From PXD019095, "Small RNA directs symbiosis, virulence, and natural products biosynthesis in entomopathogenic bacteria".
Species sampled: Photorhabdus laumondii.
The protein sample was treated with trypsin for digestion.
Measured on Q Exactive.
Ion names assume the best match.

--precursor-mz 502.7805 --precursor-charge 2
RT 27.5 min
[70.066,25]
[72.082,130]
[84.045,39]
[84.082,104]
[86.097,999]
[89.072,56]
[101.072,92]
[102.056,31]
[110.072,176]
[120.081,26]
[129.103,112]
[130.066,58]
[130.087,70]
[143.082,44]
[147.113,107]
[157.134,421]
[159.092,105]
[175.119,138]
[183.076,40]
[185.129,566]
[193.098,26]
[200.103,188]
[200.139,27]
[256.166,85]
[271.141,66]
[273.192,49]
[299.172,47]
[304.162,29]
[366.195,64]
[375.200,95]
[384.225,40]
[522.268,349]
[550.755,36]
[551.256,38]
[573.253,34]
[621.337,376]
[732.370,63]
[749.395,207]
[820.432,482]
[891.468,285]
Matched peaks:
immonium L/I 86.097
b2 185.129
y7 820.432
a2 157.134
y5 621.337
y4 522.268
y8 891.468
y6 749.395
int. AQ 200.103
y1 175.119
immonium V 72.082
y3 375.200
immonium Q 101.072
b3 256.166
int. AAQ 271.141
y6-18(2+) 366.195
y6-17 732.370
int. AQV 299.172
int. AA 143.082
b4 384.225
immonium E-18 84.045
immonium E 102.056
y2 304.162
immonium F 120.081
Leading candidate: IAAQVFAER
P(correct): 99%
Lower-ranked matches: none in contention
Modifications: none | Elemental formula: C45H73N13O13 | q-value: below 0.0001 | Observed mass: 1003.546 Da